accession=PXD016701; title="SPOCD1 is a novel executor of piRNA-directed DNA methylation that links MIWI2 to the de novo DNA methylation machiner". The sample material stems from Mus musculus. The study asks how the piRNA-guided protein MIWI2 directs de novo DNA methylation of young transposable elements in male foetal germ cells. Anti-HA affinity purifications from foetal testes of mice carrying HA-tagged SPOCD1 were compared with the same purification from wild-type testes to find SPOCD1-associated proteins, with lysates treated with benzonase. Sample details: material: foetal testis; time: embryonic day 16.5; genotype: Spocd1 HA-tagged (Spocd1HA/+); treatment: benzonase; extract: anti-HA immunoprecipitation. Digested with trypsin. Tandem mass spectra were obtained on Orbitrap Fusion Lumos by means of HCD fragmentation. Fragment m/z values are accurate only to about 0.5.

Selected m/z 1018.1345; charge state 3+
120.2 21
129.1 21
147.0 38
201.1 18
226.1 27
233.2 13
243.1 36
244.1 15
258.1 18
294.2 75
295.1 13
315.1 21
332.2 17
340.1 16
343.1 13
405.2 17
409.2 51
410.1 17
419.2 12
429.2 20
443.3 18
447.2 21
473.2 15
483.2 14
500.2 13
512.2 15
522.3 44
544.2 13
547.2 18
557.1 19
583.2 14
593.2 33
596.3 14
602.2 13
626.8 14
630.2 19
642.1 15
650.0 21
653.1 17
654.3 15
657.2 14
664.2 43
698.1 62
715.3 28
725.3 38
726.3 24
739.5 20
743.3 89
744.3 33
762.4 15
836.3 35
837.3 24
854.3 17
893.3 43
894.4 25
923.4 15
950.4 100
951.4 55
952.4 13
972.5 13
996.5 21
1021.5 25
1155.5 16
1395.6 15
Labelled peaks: [(147.0, "y1"), (294.2, "y2"), (409.2, "y3"), (522.3, "y4"), (593.2, "y5"), (664.2, "y6"), (836.3, "y8"), (893.3, "y9"), (950.4, "y10"), (1021.5, "y11"), (1155.5, "y29++"), (447.2, "b4"), (743.3, "b8"), (996.5, "b11"), (1395.6, "b18"), (698.1, "b18++"), (129.1, "y1-H2O"), (243.1, "b2-H2O"), (429.2, "b4-H2O"), (500.2, "b5-H2O"), (725.3, "b8-H2O"), (233.2, "a2"), (715.3, "a8"), (419.2, "a4 or y8++"), (120.2, "imm. F"), (410.1, "y3 isotope"), (744.3, "b8 isotope"), (837.3, "y8 isotope"), (894.4, "y9 isotope"), (951.4, "y10 isotope")]
Top candidate: LFGEAGPAPGVGGGGGGGGGSSSSSSAGGGDAALDFK
Certainty: 90%
Modifications: none | Chemical formula: C127H194N38O50 | Calculated monoisotopic mass: 3051.3806 Da | Explained intensity: 66% | Cleavages seen: 14 of 36 | Protein: Ankyrin repeat and KH domain containing 1 (Ankhd1, E9PUR0) | Location: 46-82 | Precursor neutral mass: 3051.382 Da | Residues whose order the peaks leave open: L1-E4, A5-A8, P9-V11, G19-S26, G30-D31